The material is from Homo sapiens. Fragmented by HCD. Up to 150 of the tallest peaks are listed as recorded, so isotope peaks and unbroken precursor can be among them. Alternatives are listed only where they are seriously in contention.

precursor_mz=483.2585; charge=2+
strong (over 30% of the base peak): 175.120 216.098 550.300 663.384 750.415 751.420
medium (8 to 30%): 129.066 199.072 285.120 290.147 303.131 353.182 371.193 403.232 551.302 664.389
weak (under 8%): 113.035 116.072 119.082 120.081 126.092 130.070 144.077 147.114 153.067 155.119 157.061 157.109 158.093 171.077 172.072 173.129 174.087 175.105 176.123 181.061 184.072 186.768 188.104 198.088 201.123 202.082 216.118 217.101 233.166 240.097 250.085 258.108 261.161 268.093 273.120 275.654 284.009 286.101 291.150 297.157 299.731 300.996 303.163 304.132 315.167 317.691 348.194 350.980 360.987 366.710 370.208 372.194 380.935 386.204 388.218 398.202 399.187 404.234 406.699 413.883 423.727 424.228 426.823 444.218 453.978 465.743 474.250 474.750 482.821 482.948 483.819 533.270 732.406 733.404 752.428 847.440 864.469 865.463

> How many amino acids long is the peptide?
The peptide has 8 residues.

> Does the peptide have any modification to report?
Nope.

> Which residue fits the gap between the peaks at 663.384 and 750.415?
With a residue mass of 87.032, serine (S) matches the gap of 87.031.

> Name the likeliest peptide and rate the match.
TNSLFIDR
Reliability: near certain

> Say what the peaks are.
| m/z | ion |
|---|---|
| 120.081 | imm(F) |
| 157.109 | y1-H2O |
| 158.093 | y1-NH3 |
| 173.129 | internal SL-CO |
| 174.087 | internal NS-CO |
| 175.120 | y1 |
| 176.123 | y1 isotope |
| 184.072 | internal NS-H2O |
| 188.104 | a2 |
| 198.088 | b2-H2O |
| 199.072 | b2-NH3 |
| 201.123 | internal SL |
| 202.082 | internal NS |
| 216.098 | b2 |
| 217.101 | b2 isotope |
| 233.166 | internal LF-CO |
| 261.161 | internal LF |
| 273.120 | y2-NH3 |
| 275.654 | y4 2+ |
| 285.120 | b3-H2O |
| 286.101 | b3-NH3 |
| 290.147 | y2 |
| 291.150 | y2 isotope |
| 297.157 | internal NSL-H2O |
| 303.131 | b3 |
| 304.132 | b3 isotope |
| 315.167 | internal NSL |
| 348.194 | internal SLF |
| 366.710 | y6-H2O 2+ |
| 386.204 | y3-NH3 |
| 398.202 | b4-H2O |
| 399.187 | b4-NH3 |
| 403.232 | y3 |
| 404.234 | y3 isotope |
| 423.727 | y7-H2O 2+ |
| 424.228 | y7-H2O 2+ isotope |
| 474.250 | prec-H2O 2+ |
| 474.750 | prec-H2O 2+ isotope |
| 533.270 | y4-NH3 |
| 550.300 | y4 |
| 551.302 | y4 isotope |
| 663.384 | y5 |
| 664.389 | y5 isotope |
| 732.406 | y6-H2O |
| 733.404 | y6-H2O isotope |
| 750.415 | y6 |
| 751.420 | y6 isotope |
| 752.428 | y6 2nd isotope |
| 847.440 | y7-NH3 |

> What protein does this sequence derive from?
Tektin-4 (TEKT4, Q8WW24), residues 408 to 415.

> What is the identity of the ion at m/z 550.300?
Peak at m/z 550.300, assigned y4: the last 4 residues (FIDR), charge 1+.

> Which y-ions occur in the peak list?
y1, y2, y3, y4, y5 and y6.